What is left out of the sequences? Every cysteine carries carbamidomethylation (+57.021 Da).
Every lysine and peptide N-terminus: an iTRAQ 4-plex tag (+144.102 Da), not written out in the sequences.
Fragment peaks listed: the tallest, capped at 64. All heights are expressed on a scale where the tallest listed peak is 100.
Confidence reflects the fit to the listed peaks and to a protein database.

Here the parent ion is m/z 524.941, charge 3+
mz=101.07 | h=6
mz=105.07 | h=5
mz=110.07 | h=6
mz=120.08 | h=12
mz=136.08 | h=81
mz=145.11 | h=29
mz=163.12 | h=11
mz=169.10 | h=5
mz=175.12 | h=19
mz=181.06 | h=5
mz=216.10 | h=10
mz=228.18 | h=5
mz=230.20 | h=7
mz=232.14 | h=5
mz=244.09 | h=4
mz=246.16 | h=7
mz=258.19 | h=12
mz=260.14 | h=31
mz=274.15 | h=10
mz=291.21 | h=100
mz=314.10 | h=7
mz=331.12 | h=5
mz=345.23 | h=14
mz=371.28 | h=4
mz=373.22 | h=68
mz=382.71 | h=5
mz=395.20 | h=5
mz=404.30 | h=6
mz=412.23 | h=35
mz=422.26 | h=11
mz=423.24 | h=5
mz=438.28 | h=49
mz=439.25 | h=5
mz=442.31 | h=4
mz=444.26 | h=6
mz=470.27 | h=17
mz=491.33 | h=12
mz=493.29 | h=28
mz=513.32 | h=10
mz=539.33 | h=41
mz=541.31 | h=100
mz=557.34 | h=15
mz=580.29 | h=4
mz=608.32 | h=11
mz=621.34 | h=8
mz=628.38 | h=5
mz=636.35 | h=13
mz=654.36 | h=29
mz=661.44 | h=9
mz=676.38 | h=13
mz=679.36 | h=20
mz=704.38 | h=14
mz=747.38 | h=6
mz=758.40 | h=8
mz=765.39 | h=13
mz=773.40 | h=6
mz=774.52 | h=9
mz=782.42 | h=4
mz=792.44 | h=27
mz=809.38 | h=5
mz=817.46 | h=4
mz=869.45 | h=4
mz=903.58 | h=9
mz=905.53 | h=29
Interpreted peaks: 291.21 y1 +K; 438.28 y2 +F; 539.33 y3 +T; 654.36 y4 +D; 782.42 y5 +Q; 869.45 y6 +S; 260.14 b1 +D; 373.22 b2 +I; 470.27 b3 +P; 541.31 b4 +A; 704.38 b5 +Y; 636.35 y4-H2O; 765.39 y5-NH3; 382.71 y5-H2O²⁺; 773.40 b6-H2O; 232.14 a1; 345.23 a2; 513.32 a4; 676.38 a5; 169.10 int PA; 216.10 int SQ; 244.09 int QD; 331.12 int SQD; 101.07 immonium Q; 120.08 immonium F; 136.08 immonium Y; 145.11 tag ion
Rank 1: DIPAYSQDTFK (secure, 99%)
Molecular formula: C66[13C]6H109N15[15N]2O22
Calculated monoisotopic mass: 1571.8075 Da
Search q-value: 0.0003
Organism: Mus musculus
Observed mass: 1571.801 Da

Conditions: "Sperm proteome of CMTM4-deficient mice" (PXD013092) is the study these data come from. The sample was taken from Mus musculus. The digesting enzyme was trypsin. Note that the instrument was Q Exactive.